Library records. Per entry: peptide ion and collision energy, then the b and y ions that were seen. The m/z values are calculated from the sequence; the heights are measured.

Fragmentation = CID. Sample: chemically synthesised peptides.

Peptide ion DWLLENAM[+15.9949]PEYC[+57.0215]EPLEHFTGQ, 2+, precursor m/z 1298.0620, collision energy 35
[
[415.198, 124] (b3)
[452.214, 36] (y4)
[528.282, 125] (b4)
[589.273, 139] (y5)
[609.266, 24] (y10^2)
[657.324, 132] (b5)
[718.315, 81] (y6)
[755.319, 101] (y12^2)
[771.367, 69] (b6)
[803.846, 37] (y13^2)
[831.400, 46] (y7)
[842.404, 576] (b7)
[877.363, 133] (y14^2)
[928.452, 999] (y8)
[969.904, 228] (y16^2)
[989.440, 923] (b8)
[1034.425, 224] (y17^2)
[1057.495, 247] (y9)
[1072.459, 70] (b17^2)
[1086.492, 83] (b9)
[1145.993, 44] (b18^2)
[1147.509, 465] (y19^2)
[1215.535, 204] (b10)
[1217.526, 549] (y10)
[1225.027, 123] (b20^2)
]

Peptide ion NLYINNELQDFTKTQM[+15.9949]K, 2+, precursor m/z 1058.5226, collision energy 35
[
[294.148, 11] (y2)
[391.198, 664] (b3)
[422.207, 84] (y3)
[504.282, 131] (b4)
[523.254, 512] (y4)
[618.325, 94] (b5)
[628.321, 32] (y10^2)
[651.349, 323] (y5)
[692.842, 32] (y11^2)
[732.367, 104] (b6)
[749.864, 71] (y12^2)
[752.397, 417] (y6)
[797.399, 34] (b13^2)
[806.885, 386] (y13^2)
[861.410, 289] (b7)
[863.427, 671] (y14^2)
[899.466, 999] (y7)
[974.494, 293] (b8)
[1014.492, 772] (y8)
[1102.553, 142] (b9)
[1142.551, 479] (y9)
[1217.580, 454] (b10)
[1255.635, 567] (y10)
[1364.648, 118] (b11)
[1384.678, 236] (y11)
[1465.696, 124] (b12)
[1498.721, 375] (y12)
[1593.791, 132] (b13)
[1612.764, 522] (y13)
[1694.838, 133] (b14)
[1725.848, 207] (y14)
[1822.897, 194] (b15)
[1888.911, 22] (y15)
[1969.932, 12] (b16)
]

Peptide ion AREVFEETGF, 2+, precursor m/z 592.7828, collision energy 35
[
[166.086, 11] (y1)
[223.108, 499] (y2)
[228.146, 33] (b2)
[324.155, 483] (y3)
[357.188, 47] (b3)
[431.209, 17] (b7^2)
[453.198, 317] (y4)
[456.257, 472] (b4)
[481.733, 207] (b8^2)
[510.243, 836] (b9^2)
[557.264, 56] (y9^2)
[582.241, 298] (y5)
[603.325, 521] (b5)
[729.309, 360] (y6)
[732.367, 623] (b6)
[828.377, 18] (y7)
[861.410, 879] (b7)
[957.420, 50] (y8)
[962.458, 999] (b8)
[1019.479, 796] (b9)
]

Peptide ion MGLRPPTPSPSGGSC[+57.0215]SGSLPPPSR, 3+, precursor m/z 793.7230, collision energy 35
[
[228.632, 2] (y4^2)
[262.151, 1] (y2)
[277.158, 67] (y5^2)
[278.157, 1] (b5^2)
[302.153, 2] (b3)
[326.684, 1] (b6^2)
[359.204, 19] (y3)
[377.207, 2] (b7^2)
[377.216, 2] (y7^2)
[425.734, 2] (b8^2)
[449.243, 3] (y9^2)
[456.257, 61] (y4)
[458.254, 47] (b4)
[469.250, 6] (b9^2)
[517.776, 4] (b10^2)
[529.258, 7] (y10^2)
[553.309, 829] (y5)
[555.307, 23] (b5)
[561.292, 13] (b11^2)
[572.774, 7] (y11^2)
[589.803, 6] (b12^2)
[601.285, 10] (y12^2)
[618.314, 11] (b13^2)
[629.796, 10] (y13^2)
[652.360, 30] (b6)
[661.830, 55] (b14^2)
[666.393, 61] (y6)
[673.312, 4] (y14^2)
[721.838, 169] (y15^2)
[741.845, 72] (b15^2)
[753.408, 143] (b7)
[753.425, 143] (y7)
[765.354, 12] (y16^2)
[785.361, 77] (b16^2)
[810.447, 63] (y8)
[813.872, 185] (b17^2)
[813.881, 185] (y17^2)
[850.460, 8] (b8)
[857.388, 120] (b18^2)
[864.404, 8] (y18^2)
[897.479, 83] (y9)
[913.930, 999] (b19^2)
[937.492, 95] (b9)
[961.457, 120] (y20^2)
[962.456, 131] (b20^2)
[1010.983, 16] (b21^2)
[1034.545, 3] (b10)
[1039.508, 35] (y21^2)
[1057.510, 44] (y10)
[1059.509, 9] (b22^2)
[1096.050, 2] (y22^2)
[1103.025, 10] (b23^2)
[1121.577, 12] (b11)
[1144.542, 8] (y11)
[1178.599, 10] (b12)
[1201.563, 6] (y12)
[1235.620, 8] (b13)
[1258.584, 6] (y13)
[1322.652, 12] (b14)
[1345.616, 2] (y14)
[1442.669, 5] (y15)
[1482.683, 3] (b15)
[1529.701, 1] (y16)
[1626.736, 1] (b17)
[1626.754, 1] (y17)
[1713.768, 1] (b18)
[1826.852, 24] (b19)
]

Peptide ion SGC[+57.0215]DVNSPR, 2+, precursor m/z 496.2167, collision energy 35
[
[145.061, 14] (b2)
[175.119, 205] (y1)
[272.172, 439] (y2)
[305.091, 186] (b3)
[344.175, 20] (y6^2)
[359.204, 470] (y3)
[420.118, 195] (b4)
[424.190, 851] (y7^2)
[473.247, 999] (y4)
[519.187, 288] (b5)
[572.315, 333] (y5)
[633.230, 147] (b6)
[687.342, 662] (y6)
[720.262, 129] (b7)
[817.315, 53] (b8)
[847.373, 71] (y7)
[904.394, 25] (y8)
]

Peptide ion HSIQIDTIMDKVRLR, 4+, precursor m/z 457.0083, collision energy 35
[
[175.119, 137] (y1)
[222.656, 24] (y3^2)
[224.494, 14] (y5^3)
[225.098, 112] (b2)
[233.624, 285] (b4^2)
[272.190, 53] (y4^2)
[288.203, 64] (y2)
[290.166, 91] (b5^2)
[306.517, 66] (y7^3)
[336.237, 508] (y5^2)
[338.182, 129] (b3)
[344.211, 191] (y8^3)
[347.680, 74] (b6^2)
[377.894, 591] (y9^3)
[393.751, 200] (y6^2)
[398.203, 284] (b7^2)
[416.236, 397] (y10^3)
[428.220, 93] (b11^3)
[444.304, 164] (y3)
[459.271, 65] (y7^2)
[461.243, 19] (b12^3)
[466.241, 827] (b4)
[513.277, 66] (b13^3)
[515.813, 518] (y8^2)
[534.312, 102] (y13^3)
[543.373, 52] (y4)
[563.322, 250] (y14^3)
[566.337, 999] (y9^2)
[577.779, 57] (b10^2)
[579.325, 237] (b5)
[623.850, 842] (y10^2)
[671.468, 270] (y5)
[680.392, 322] (y11^2)
[691.361, 8] (b12^2)
[694.352, 180] (b6)
[744.422, 55] (y12^2)
[769.411, 11] (b13^2)
[786.494, 5] (y6)
[795.400, 78] (b7)
[908.484, 18] (b8)
[917.535, 2] (y7)
[1030.619, 2] (y8)
[1039.524, 1] (b9)
[1154.551, 3] (b10)
[1282.646, 1] (b11)
]

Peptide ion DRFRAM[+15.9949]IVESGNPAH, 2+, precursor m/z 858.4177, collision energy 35
[
[272.135, 6] (b2)
[324.167, 47] (y3)
[356.156, 2] (y7^2)
[419.204, 13] (b3)
[438.210, 4] (y4)
[495.231, 22] (y5)
[503.269, 5] (b8^2)
[535.750, 31] (y10^2)
[567.790, 35] (b9^2)
[571.269, 4] (y11^2)
[575.305, 39] (b4)
[582.263, 232] (y6)
[646.342, 20] (b5)
[649.320, 8] (y12^2)
[696.838, 98] (b12^2)
[711.306, 46] (y7)
[722.854, 17] (y13^2)
[745.364, 44] (b13^2)
[780.883, 383] (b14^2)
[793.377, 39] (b6)
[800.904, 999] (y14^2)
[810.374, 74] (y8)
[906.461, 15] (b7)
[923.458, 29] (y9)
[1005.530, 18] (b8)
[1070.494, 102] (y10)
[1134.572, 150] (b9)
[1141.531, 56] (y11)
[1278.626, 11] (b11)
[1297.632, 8] (y12)
[1392.669, 22] (b12)
[1444.700, 16] (y13)
[1560.759, 7] (b14)
]

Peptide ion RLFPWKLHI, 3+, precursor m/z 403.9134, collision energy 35
[
[132.102, 52] (y1)
[209.134, 1] (b3^2)
[255.674, 16] (y4^2)
[257.660, 15] (b4^2)
[269.161, 31] (y2)
[270.192, 41] (b2)
[350.700, 62] (b5^2)
[382.245, 99] (y3)
[397.240, 122] (y6^2)
[414.748, 2] (b6^2)
[417.261, 202] (b3)
[470.774, 17] (y7^2)
[471.290, 17] (b7^2)
[510.340, 126] (y4)
[514.314, 25] (b4)
[527.316, 13] (y8^2)
[539.819, 999] (b8^2)
[696.419, 33] (y5)
[700.393, 40] (b5)
[793.472, 11] (y6)
[828.488, 2] (b6)
[940.540, 1] (y7)
[941.572, 3] (b7)
]

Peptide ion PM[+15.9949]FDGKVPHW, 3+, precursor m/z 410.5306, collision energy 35
[
[205.097, 85] (y1)
[220.108, 2] (y3^2)
[245.095, 56] (b2)
[269.642, 30] (y4^2)
[333.690, 19] (y5^2)
[342.156, 60] (y2)
[346.657, 11] (b6^2)
[362.200, 999] (y6^2)
[392.164, 24] (b3)
[396.191, 53] (b7^2)
[419.714, 1] (y7^2)
[439.209, 122] (y3)
[444.718, 8] (b8^2)
[493.248, 32] (y8^2)
[507.191, 432] (b4)
[513.247, 240] (b9^2)
[538.277, 77] (y4)
[564.212, 9] (b5)
[566.766, 31] (y9^2)
[666.372, 1] (y5)
[692.307, 21] (b6)
[723.394, 2] (y6)
[791.376, 3] (b7)
[838.421, 1] (y7)
]

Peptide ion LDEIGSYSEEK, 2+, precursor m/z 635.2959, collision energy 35
[
[229.118, 143] (b2)
[276.155, 31] (y2)
[328.150, 2] (y5^2)
[358.161, 315] (b3)
[400.177, 3] (y7^2)
[405.198, 33] (y3)
[456.719, 10] (y8^2)
[471.245, 258] (b4)
[492.230, 118] (y4)
[521.240, 41] (y9^2)
[528.266, 41] (b5)
[578.754, 14] (y10^2)
[615.298, 32] (b6)
[655.293, 101] (y5)
[742.325, 155] (y6)
[778.362, 40] (b7)
[799.347, 999] (y7)
[865.394, 16] (b8)
[912.431, 219] (y8)
[994.436, 31] (b9)
[1041.474, 191] (y9)
[1123.479, 29] (b10)
[1156.500, 29] (y10)
]

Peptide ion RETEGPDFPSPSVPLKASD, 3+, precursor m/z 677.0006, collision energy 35
[
[221.077, 13] (y2)
[267.150, 2] (y5^2)
[286.151, 3] (b2)
[287.135, 5] (b5^2)
[292.114, 12] (y3)
[315.676, 129] (y6^2)
[335.661, 9] (b6^2)
[365.211, 6] (y7^2)
[387.199, 8] (b3)
[393.175, 16] (b7^2)
[420.209, 22] (y4)
[457.253, 198] (y9^2)
[466.709, 35] (b8^2)
[515.235, 62] (b9^2)
[516.241, 51] (b4)
[533.293, 26] (y5)
[549.295, 250] (y11^2)
[558.751, 93] (b10^2)
[573.263, 48] (b5)
[607.278, 58] (b11^2)
[622.830, 123] (y12^2)
[630.346, 781] (y6)
[650.794, 200] (b12^2)
[670.315, 16] (b6)
[680.343, 6] (y13^2)
[700.328, 999] (b13^2)
[729.414, 110] (y7)
[748.854, 42] (b14^2)
[757.380, 63] (y15^2)
[785.342, 159] (b7)
[805.396, 59] (b15^2)
[816.446, 58] (y8)
[821.902, 61] (y16^2)
[869.444, 74] (b16^2)
[872.425, 25] (y17^2)
[904.963, 127] (b17^2)
[913.499, 130] (y9)
[932.411, 200] (b8)
[948.479, 120] (b18^2)
[1000.531, 29] (y10)
[1029.464, 10] (b9)
[1097.584, 34] (y11)
[1116.496, 68] (b10)
[1213.548, 4] (b11)
[1244.652, 4] (y12)
[1300.580, 2] (b12)
[1359.679, 1] (y13)
[1399.649, 43] (b13)
]